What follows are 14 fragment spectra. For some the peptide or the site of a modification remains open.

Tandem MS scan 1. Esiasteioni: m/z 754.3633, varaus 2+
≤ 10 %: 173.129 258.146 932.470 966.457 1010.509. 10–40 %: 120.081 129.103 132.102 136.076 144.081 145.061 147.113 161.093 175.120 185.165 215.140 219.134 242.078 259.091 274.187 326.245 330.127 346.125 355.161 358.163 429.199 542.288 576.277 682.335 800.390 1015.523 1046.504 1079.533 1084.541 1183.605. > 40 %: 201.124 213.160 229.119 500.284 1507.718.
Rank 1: VEEALKDFNAS(fo)GSL
Confidence: very likely
Ions assigned: {"b2": 229.119, "a2": 201.124, "y2": 219.134, "y1": 132.102, "Imm-F": 120.081, "b3": 358.163, "b4": 429.199, "internal EEA": 330.127, "b9": 1046.504, "internal GS": 145.061, "b5": 542.288, "internal EE": 259.091, "y10": 1079.533, "y3-18": 258.146, "b8": 932.470, "y9": 966.457}

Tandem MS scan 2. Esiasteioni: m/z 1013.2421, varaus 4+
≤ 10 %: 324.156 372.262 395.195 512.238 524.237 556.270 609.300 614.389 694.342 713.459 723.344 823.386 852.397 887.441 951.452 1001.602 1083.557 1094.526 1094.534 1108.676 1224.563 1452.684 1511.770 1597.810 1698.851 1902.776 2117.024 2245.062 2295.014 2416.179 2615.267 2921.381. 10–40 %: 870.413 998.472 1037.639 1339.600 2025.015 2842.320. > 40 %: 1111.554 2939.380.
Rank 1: TLQHENFQLPPEAEGLES(fo)TTTTSGDDDAPQVVIEKPK
Confidence: long shot
Could also be: TLQHENFQLPPEAEGLEST(fo)TTTSGDDDAPQVVIEKPK [long shot]; TLQHENFQLPPEAEGLESTT(fo)TTSGDDDAPQVVIEKPK [long shot]; TLQHENFQLPPEAEGLESTTT(fo)TSGDDDAPQVVIEKPK [long shot]
These differ only in where the modification sits.
Ions assigned (top candidate): {"b9": 1111.554, "b8": 998.472, "y9": 1037.639, "b7": 870.413, "y5": 614.389, "y23": 2416.179, "y6": 713.459, "internal PPEAE": 524.237, "y10": 1108.676, "b6": 723.344, "y20": 2117.024, "a9": 1083.557, "y28-18": 2921.381, "y15": 1597.810, "y16": 1698.851, "internal PPE": 324.156, "y3": 372.262, "b5": 609.300, "internal PPEA": 395.195, "b9-17": 1094.526, "b7-18": 852.397}

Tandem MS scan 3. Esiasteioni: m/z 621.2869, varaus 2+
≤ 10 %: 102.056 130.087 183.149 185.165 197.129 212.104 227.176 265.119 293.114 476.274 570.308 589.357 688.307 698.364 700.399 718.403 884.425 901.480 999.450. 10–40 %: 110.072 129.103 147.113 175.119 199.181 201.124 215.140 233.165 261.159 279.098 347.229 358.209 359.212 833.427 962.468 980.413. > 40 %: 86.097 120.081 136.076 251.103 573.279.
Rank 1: DYEDEIESLK at M+1
Confidence: near certain
Ions assigned: {"a2": 251.103, "Imm-L/I": 86.097, "Imm-Y": 136.076, "y8": 962.468, "y7": 833.427, "y1-18": 129.103, "y1": 147.113, "b2": 279.098, "y3": 347.229, "internal SL": 201.124, "y4": 476.274, "internal YE-28": 265.119, "y1-17": 130.087, "y6": 718.403, "Imm-E": 102.056, "y5": 589.357, "internal YE": 293.114}

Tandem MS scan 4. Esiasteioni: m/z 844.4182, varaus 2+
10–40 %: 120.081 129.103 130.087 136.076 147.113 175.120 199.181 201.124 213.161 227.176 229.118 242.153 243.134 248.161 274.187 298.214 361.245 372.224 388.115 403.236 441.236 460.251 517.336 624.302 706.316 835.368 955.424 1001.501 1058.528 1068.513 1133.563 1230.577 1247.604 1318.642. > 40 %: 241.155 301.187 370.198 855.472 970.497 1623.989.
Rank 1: (fo)-VLEANYDGGSHGVLTK
Confidence: very likely
Ions assigned: {"b3": 370.198, "b2": 241.155, "y9": 855.472, "y10": 970.497, "Imm-Y": 136.076, "b4": 441.236, "y12": 1247.604, "y1-18": 129.103, "y11": 1133.563, "y1": 147.113, "y2": 248.161, "internal LE": 243.134, "y12-17": 1230.577, "y13": 1318.642, "y3": 361.245, "y5": 517.336, "a2": 213.161, "y1-17": 130.087, "y12^2": 624.302}

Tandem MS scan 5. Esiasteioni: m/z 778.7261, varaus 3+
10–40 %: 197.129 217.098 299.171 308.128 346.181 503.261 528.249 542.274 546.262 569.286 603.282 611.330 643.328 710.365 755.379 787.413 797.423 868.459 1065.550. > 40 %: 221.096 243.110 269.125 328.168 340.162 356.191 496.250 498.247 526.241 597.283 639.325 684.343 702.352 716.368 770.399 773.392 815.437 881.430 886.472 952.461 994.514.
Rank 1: ITMIEAGVAPGGGAWLGGQLFSAM
Confidence: very likely
Ions assigned: {"y2": 221.096, "internal PGGGAW": 526.241, "b8": 815.437, "b9": 886.472, "internal LGGQ": 356.191, "internal GGQ": 243.110, "internal PGGGA": 340.162, "b3-18": 328.168, "b7": 716.368, "internal PGGG": 269.125, "b3": 346.181, "b8-18": 797.423, "b9-18": 868.459, "internal GQL": 299.171, "y3": 308.128, "b2-18": 197.129}

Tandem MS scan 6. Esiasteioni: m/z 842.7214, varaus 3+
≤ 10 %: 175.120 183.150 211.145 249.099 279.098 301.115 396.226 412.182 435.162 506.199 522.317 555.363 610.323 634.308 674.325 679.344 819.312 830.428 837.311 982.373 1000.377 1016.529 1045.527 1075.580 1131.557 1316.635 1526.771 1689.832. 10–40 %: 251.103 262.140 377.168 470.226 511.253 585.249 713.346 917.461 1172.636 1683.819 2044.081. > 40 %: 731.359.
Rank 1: DYEGTGDVYPLGQDVSVPGSLN(deam)DK
Confidence: near certain
Ions assigned: {"y7": 731.359, "internal PGSLN(deam)": 470.226, "internal PLGQD": 511.253, "a2": 251.103, "y9": 917.461, "y3": 377.168, "y2": 262.140, "y7-18": 713.346, "internal PGSLN(deam)D": 585.249, "y15": 1526.771, "y8": 830.428, "b8-18": 819.312, "b2": 279.098, "b9-18": 982.373, "internal PLGQ": 396.226, "y11": 1131.557, "internal PL-28": 183.150, "y6": 634.308, "internal PLGQDV": 610.323, "internal PL": 211.145, "y10": 1016.529, "internal GQD": 301.115, "y13": 1316.635, "y16": 1689.832}

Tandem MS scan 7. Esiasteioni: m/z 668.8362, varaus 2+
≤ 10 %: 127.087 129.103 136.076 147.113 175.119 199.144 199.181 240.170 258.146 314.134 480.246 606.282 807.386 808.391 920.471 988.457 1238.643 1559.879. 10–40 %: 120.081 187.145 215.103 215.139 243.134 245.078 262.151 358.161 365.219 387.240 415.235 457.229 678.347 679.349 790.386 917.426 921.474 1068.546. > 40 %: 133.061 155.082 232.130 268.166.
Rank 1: LETFDELSAVVN
Confidence: very likely
Ions assigned: {"y1": 133.061, "y2": 232.130, "Imm-F": 120.081, "b2": 243.134, "a2": 215.139, "internal DEL": 358.161, "y2-17": 215.103, "b8-18": 917.426, "internal SAV": 258.146, "b5": 606.282, "b9-18": 988.457}

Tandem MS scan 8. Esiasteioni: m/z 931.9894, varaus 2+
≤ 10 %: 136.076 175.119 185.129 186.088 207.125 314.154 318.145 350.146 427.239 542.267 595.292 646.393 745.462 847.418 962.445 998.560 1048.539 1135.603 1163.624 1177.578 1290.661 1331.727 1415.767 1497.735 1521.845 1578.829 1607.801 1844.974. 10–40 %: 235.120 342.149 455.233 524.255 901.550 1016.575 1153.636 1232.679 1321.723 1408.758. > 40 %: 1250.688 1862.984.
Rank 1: AIAPGYIETEMNEALLK
Confidence: likely
Ions assigned: {"y10": 1177.578, "y14": 1607.801, "y11": 1290.661, "b2": 185.129, "Imm-Y": 136.076, "y9": 1048.539}

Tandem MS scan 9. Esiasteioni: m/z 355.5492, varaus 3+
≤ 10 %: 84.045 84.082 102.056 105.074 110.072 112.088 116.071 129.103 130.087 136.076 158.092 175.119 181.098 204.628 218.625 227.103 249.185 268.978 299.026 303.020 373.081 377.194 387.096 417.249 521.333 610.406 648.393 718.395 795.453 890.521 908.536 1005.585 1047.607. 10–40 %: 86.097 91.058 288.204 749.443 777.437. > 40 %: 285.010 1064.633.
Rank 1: unknown

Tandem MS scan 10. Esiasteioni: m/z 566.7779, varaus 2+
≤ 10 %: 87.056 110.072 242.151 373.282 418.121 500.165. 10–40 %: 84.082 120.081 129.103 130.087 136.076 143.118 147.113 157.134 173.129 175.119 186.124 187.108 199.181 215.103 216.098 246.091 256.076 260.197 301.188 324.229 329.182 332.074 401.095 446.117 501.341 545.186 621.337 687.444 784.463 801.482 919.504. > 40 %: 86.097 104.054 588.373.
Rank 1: C(pyrocam)GMNVSGAIIK
Confidence: likely
Ions assigned: {"y6": 588.373, "Imm-L/I": 86.097, "Imm-M": 104.054, "y2": 260.197, "y1": 147.113, "b3": 332.074, "internal SGAI": 329.182, "b4": 446.117, "b5": 545.186, "internal VS": 187.108, "y5": 501.341, "y1-18": 129.103, "Imm-K-17": 84.082, "y7": 687.444, "y1-17": 130.087, "internal SGA": 216.098, "internal MN": 246.091, "y8": 801.482, "y8-17": 784.463, "internal GAI": 242.151, "y3": 373.282, "Imm-N": 87.056, "a4": 418.121}

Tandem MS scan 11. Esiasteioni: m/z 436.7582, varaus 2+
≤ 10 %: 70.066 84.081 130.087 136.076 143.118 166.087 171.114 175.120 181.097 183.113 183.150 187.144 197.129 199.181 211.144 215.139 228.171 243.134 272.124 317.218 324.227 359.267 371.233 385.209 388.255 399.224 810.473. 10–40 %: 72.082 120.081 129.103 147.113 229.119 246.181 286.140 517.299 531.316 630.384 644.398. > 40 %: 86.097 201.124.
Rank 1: (fo)-TLLEAAVK
Confidence: likely
Could also be: T(fo)LLEAAVK [long shot]
These differ only in where the modification sits.
Ions assigned (top candidate): {"Imm-L/I": 86.097, "y1": 147.113, "y6": 630.384, "y2": 246.181, "y5": 517.299, "Imm-V": 72.082, "y1-18": 129.103, "b2": 243.134, "internal LEAA": 385.209, "y4": 388.255, "y1-17": 130.087, "a2": 215.139, "y4-17": 371.233, "Imm-K-17": 84.081, "internal EAA": 272.124, "y3": 317.218, "internal AV-28": 143.118, "y2-18": 228.171, "internal AV": 171.114}

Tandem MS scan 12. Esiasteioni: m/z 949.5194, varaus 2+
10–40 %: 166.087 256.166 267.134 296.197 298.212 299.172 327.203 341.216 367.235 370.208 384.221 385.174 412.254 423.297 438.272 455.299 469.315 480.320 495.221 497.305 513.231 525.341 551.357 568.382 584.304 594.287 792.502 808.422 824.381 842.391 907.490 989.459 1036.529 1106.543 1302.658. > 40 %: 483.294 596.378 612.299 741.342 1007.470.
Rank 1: LAIAAGVPVVPGTEGAVETF
Confidence: very likely
Ions assigned: {"y10": 1007.470, "b7": 596.378, "internal PGTEGA": 513.231, "b6": 497.305, "a7": 568.382, "y10-18": 989.459, "y2": 267.134, "internal PGTE": 385.174, "y1": 166.087, "internal AIAA": 327.203, "y13": 1302.658, "internal AAGV": 299.172, "b9": 792.502, "a6": 469.315, "b3": 298.212, "internal VPV": 296.197, "internal AIA": 256.166, "y11": 1106.543}

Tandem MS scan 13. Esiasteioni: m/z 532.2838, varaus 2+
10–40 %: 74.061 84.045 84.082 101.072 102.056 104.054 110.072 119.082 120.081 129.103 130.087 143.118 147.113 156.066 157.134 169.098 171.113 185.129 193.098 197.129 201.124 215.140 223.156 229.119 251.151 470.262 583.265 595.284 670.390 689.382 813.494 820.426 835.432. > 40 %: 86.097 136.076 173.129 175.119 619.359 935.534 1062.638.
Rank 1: ELMTLQAEK at M+1
Confidence: likely
Ions assigned: {"Imm-L/I": 86.097, "y1-18": 129.103, "a2": 215.140, "y1": 147.113, "Imm-M": 104.054, "Imm-E-18": 84.045, "Imm-K-17": 84.082, "y6": 689.382, "a1": 102.056, "Imm-Q": 101.072, "Imm-T": 74.061, "y1-17": 130.087, "y7": 820.426}

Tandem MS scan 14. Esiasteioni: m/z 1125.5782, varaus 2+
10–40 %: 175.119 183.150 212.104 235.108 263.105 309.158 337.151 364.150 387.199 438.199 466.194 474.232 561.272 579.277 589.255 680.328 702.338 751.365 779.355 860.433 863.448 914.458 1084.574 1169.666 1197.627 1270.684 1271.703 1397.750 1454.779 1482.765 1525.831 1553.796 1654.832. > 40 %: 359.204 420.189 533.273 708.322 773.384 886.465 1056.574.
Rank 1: QPGAT(fo)LEAGDILGILALDDPSR
Confidence: very likely
Ions assigned: {"y3": 359.204, "y10": 1056.574, "y7": 773.384, "y8": 886.465, "b7-17": 708.322, "y14": 1454.779, "y15": 1525.831, "b5-17": 466.194, "b8-17": 779.355, "y11": 1169.666, "y4": 474.232, "y6": 702.338, "y1": 175.119, "b4-17": 337.151, "y5": 589.255, "b6-17": 579.277, "y13": 1397.750}

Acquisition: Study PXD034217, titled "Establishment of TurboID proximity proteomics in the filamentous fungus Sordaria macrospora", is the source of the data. The sample analysed here came from Sordaria macrospora. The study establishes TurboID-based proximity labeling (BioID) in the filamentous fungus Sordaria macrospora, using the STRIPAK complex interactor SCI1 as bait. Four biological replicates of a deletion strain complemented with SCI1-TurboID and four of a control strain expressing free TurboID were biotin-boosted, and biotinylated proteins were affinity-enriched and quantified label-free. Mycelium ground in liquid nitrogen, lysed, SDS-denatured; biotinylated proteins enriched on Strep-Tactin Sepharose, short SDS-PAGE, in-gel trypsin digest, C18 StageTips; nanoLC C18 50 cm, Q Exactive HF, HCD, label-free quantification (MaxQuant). For digestion, trypsin was used. Acquisition was done on Q Exactive HF. The peak lists were processed by MaxQuant, which moves fragments of known charge to their 1+ m/z.